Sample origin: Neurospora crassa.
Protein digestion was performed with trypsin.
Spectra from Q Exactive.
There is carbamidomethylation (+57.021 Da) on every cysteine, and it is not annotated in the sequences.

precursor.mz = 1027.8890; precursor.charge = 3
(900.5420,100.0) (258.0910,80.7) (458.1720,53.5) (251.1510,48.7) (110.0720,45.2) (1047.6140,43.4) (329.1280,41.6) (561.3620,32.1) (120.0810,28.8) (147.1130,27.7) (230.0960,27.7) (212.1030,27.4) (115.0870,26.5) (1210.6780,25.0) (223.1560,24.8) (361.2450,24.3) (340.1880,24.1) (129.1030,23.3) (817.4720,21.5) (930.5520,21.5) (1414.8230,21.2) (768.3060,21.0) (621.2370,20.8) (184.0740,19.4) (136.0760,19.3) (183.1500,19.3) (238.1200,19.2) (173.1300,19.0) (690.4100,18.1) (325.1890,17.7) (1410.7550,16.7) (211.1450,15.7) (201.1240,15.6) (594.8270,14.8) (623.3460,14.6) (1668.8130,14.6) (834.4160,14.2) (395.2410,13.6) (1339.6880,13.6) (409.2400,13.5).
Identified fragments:
  900.5420 y8
  258.0910 int(PC)
  458.1720 int(PCAE)
  251.1510 b2
  110.0720 Imm-H
  1047.6140 y9
  329.1280 int(PCA)
  561.3620 y5
  120.0810 Imm-F
  147.1130 y1
  230.0960 int(PC-CO)
  212.1030 int(NP)
  1210.6780 y10
  223.1560 a2
  361.2450 y3
  340.1880 int(PIE)
  129.1030 y1-H2O
  817.4720 b7
  930.5520 b8
  1414.8230 b14
  768.3060 int(PCAEYF)
  621.2370 int(PCAEY)
  136.0760 Imm-Y
  183.1500 int(LP-CO)
  173.1300 int(IS-CO)
  690.4100 y6
  325.1890 int(PNI)
  1410.7550 y12
  211.1450 int(LP)
  201.1240 int(IS)
  834.4160 y14^2+
  409.2400 b7^2+
Suggested sequence: HLKNPNIISLGGGLPCAEYFPIESITLK
Probability correct: 90%
Elemental formula: C141H225N35O40S
Theoretical neutral mass: 3080.6369 Da
Precursor error: +2.7 ppm
Matched intensity: 87%
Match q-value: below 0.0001
Organism: Neurospora crassa
Precursor neutral mass: 3080.645 Da